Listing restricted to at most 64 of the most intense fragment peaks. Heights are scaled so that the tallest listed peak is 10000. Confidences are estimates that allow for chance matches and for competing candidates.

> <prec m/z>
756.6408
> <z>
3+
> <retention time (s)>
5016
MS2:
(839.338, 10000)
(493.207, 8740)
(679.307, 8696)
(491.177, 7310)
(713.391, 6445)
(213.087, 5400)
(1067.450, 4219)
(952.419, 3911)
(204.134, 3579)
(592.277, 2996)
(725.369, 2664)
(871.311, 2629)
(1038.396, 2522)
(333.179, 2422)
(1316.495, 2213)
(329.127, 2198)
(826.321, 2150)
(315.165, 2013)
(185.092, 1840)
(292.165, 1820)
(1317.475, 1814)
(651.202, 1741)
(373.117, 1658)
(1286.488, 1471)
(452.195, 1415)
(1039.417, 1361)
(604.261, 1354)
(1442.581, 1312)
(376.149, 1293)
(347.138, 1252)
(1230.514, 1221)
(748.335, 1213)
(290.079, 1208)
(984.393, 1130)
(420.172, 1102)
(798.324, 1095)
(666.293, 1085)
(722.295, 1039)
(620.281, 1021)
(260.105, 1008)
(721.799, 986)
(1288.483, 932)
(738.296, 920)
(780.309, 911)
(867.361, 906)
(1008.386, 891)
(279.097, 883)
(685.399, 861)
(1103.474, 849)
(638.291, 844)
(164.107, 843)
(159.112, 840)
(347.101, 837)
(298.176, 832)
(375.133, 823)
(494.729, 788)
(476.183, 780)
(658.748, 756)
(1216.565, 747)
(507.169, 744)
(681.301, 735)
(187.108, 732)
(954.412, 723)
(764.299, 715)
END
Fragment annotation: 204.13 = y2 +GK; 333.18 = y3 +E; 493.21 = y4 +C(cam); 592.28 = y5 +V; 679.31 = y6 +S; 839.34 = y7 +C(cam); 420.17 = y7²⁺; 952.42 = y8 +L; 1067.45 = y9 +D; 1230.51 = y10 +Y; 1442.58 = y12 +PD; 721.80 = y12²⁺; 292.17 = b2 +YK; 452.20 = b3 +C(cam); 666.29 = b5 +S(fo)V; 826.32 = b6 +C(cam); 1038.40 = b8 +PD; 1316.50 = b10 +YD; 658.75 = b10²⁺; 187.11 = y2-NH3; 315.17 = y3-H2O; 476.18 = y4-NH3; 798.32 = a6; 185.09 = PD-CO internal; 213.09 = PD internal; 260.11 = VC(cam) internal; 279.10 = DY internal; 290.08 = C(cam)E internal; 329.13 = C(cam)SV-H2O internal; 347.10 = C(cam)EG internal; 347.14 = C(cam)SV internal; 373.12 = C(cam)PD internal; 375.13 = C(cam)S(fo)V internal; 376.15 = PDY internal; 491.18 = PDYD internal; 507.17 = C(cam)SVC(cam) internal; 604.26 = PDYDL internal; 722.30 = y12²⁺ iso1
Top candidate: YKC(cam)S(fo)VC(cam)PDYDLC(cam)SVC(cam)EGK
Confidence: probable, 85%
Other contenders: none of these, unlikely, 15%
Modified residues: carbamidomethylation on C3, formylation on S4, carbamidomethylation on C6, carbamidomethylation on C12 and carbamidomethylation on C15
Chemical formula: C93H142N24O34S4
Monoisotopic mass: 2266.9003 Da
Explained intensity: 73%
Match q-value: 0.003
Neutral mass: 2266.901 Da

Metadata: The biological source of the sample is Homo sapiens. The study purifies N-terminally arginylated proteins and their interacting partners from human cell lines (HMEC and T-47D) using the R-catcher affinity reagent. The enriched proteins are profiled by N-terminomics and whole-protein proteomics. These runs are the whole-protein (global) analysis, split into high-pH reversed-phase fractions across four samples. Conditions of this sample: material: cell line lysate, R-catcher-enriched proteins; treatment: R-catcher pull-down (N-terminal arginylation binder); extract: whole-protein tryptic digest, high-pH RPLC fractionated; fraction: high-pH fraction 08. The enzyme used for digestion was trypsin. Which instrument and fragmentation? Q Exactive and HCD.